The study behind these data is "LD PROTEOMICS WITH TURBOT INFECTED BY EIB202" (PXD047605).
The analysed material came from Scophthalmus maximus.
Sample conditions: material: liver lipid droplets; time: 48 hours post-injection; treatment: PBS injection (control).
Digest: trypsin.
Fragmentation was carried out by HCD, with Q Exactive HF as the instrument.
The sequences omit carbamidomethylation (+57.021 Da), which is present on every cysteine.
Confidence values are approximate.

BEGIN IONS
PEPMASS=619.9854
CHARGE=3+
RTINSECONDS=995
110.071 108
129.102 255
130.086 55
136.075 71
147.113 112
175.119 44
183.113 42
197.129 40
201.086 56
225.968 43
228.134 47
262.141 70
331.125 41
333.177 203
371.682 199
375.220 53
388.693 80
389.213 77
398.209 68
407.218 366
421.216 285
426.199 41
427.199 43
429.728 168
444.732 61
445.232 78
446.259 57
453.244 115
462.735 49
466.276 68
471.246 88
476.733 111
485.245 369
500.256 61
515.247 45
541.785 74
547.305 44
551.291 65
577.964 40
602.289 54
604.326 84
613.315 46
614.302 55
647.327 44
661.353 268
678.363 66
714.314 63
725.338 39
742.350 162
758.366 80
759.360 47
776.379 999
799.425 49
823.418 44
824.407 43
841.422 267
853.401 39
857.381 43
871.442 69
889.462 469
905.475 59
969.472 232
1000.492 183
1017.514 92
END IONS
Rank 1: KSHLM[Oxidation]EVQLN[Deamidated]GGTIADK
Conf.: very high
Mods: oxidation on M5 and deamidation on N10
Molecular formula: C78H132N22O28S
Calculated mass: 1856.9302 Da
Precursor error: +2.2 ppm
Bond coverage: 13 of 16
Residues whose order the peaks leave open: K1-L4
Ions assigned: 147.113 [y1], 262.141 [y2], 333.177 [y3], 446.259 [y4], 547.305 [y5], 604.326 [y6], 661.353 [y7], 776.379 [y8], 388.693 [y8++], 889.462 [y9], 445.232 [y9++], 1017.514 [y10], 466.276 [b4], 613.315 [b5], 742.350 [b6], 371.682 [b6++], 841.422 [b7], 421.216 [b7++], 969.472 [b8], 485.245 [b8++], 541.785 [b9++], 129.102 [y1-H2O], 130.086 [y1-NH3], 758.366 [y8-H2O], 759.360 [y8-NH3], 871.442 [y9-H2O], 1000.492 [y10-NH3], 500.256 [y10-H2O++], 725.338 [b6-NH3], 823.418 [b7-H2O], 824.407 [b7-NH3], 476.733 [b8-NH3++], 647.327 [b12-H2O++], 614.302 [p-NH3+++], 228.134 [int(VQ)], 331.125 [int(N[Deamidated]GGT)], 110.071 [immonium H]